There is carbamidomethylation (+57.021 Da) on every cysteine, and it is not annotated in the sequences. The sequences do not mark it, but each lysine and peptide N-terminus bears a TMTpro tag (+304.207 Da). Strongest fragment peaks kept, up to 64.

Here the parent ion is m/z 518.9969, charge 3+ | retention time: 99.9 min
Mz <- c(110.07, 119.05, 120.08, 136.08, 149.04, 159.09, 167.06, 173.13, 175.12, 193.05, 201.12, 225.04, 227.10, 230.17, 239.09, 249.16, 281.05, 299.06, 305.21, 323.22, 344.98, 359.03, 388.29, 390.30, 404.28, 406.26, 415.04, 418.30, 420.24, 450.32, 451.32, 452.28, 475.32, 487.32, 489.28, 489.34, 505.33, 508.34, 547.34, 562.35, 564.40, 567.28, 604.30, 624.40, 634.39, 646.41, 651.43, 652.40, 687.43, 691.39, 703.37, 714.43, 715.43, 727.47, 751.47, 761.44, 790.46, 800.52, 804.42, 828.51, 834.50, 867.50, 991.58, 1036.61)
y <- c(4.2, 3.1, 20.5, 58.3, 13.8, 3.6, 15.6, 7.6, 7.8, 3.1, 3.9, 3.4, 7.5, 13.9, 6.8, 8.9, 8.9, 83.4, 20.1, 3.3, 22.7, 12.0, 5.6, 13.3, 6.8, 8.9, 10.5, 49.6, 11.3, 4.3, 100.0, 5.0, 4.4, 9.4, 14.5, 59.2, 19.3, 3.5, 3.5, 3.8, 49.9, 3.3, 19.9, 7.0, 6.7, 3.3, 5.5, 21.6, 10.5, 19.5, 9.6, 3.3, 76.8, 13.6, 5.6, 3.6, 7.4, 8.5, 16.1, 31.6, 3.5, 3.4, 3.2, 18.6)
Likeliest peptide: IAPELYLK 0.99
Mods: only the fixed ones
Molecular formula: C62[13C]14H125N11[15N]4O18
Theoretical neutral mass: 1553.9678 Da
Precursor mass error: +0.7 ppm
Matched intensity: 49%
Backbone bonds with an ion: 6 of 7
Protein match: Lysine--tRNA ligase (Q3UCQ7)
Species: Mus musculus
Residues the ladder does not order: P3-E4
Assigned peaks:
451.32  y1
564.40  y2
727.47  y3
418.30  b1
489.34  b2
715.43  b4
828.51  b5
991.58  b6
390.30  a1
687.43  a4
800.52  a5
227.10  internal PE
136.08  immonium Y
305.21  whole tag

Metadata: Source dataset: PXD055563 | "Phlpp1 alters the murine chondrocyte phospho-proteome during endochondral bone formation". Sampled organism(s): Mus musculus. The sample: material: chondrocytes; extract: total protein (unenriched); fraction: 02. Proteins were proteolysed with trypsin. Data acquired on Orbitrap Fusion Lumos.